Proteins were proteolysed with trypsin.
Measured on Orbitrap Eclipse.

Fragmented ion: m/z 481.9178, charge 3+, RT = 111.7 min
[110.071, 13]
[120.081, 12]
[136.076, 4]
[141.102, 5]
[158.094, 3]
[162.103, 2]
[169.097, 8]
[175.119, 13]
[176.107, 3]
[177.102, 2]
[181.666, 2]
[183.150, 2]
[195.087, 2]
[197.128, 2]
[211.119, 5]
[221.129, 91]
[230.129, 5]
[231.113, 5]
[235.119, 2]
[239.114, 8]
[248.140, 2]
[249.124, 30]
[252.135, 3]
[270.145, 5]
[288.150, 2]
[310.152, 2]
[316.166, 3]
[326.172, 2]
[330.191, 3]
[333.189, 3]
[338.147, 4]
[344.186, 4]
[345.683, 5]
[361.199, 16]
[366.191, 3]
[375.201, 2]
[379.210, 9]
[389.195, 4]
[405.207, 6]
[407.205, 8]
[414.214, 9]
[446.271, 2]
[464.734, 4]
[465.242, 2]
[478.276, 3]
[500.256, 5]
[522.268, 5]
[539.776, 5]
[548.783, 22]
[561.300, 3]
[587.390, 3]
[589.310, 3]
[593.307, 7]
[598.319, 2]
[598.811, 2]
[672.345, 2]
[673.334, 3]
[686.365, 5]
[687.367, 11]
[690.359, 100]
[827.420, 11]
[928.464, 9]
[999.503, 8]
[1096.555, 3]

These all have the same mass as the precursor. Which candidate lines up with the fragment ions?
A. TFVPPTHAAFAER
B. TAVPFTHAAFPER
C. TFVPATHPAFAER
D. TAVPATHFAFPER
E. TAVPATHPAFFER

Choice C (TFVPATHPAFAER). Count the b and y ions that match: 10 for A, 8 for B, 16 for C, 2 for D and 1 for E.

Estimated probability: 99%
Fragment ions: 110.071 (immonium H) | 120.081 (immonium F) | 141.102 (int. PA-CO) | 158.094 (y1-NH3) | 169.097 (int. PA) | 175.119 (y1) | 197.128 (int. VP) | 211.119 (int. TH-CO) | 221.129 (a2) | 231.113 (b2-H2O) | 235.119 (int. HP) | 239.114 (int. TH) | 249.124 (b2) | 252.135 (int. PAT-H2O) | 270.145 (int. PAT) | 288.150 (y5-H2O++) | 310.152 (int. ATH) | 316.166 (int. PAF) | 345.683 (y6++) | 366.191 (y10+++) | 375.201 (y3) | 405.207 (y7-H2O++) | 407.205 (int. PATH) | 414.214 (y7++) | 464.734 (y8++) | 500.256 (y9++) | 522.268 (y4) | 539.776 (y10-H2O++) | 548.783 (y10++) | 589.310 (y11-H2O++) | 593.307 (y5) | 598.319 (y11++) | 672.345 (y6-H2O) | 673.334 (y6-NH3) | 690.359 (y6) | 827.420 (y7) | 928.464 (y8) | 999.503 (y9) | 1096.555 (y10)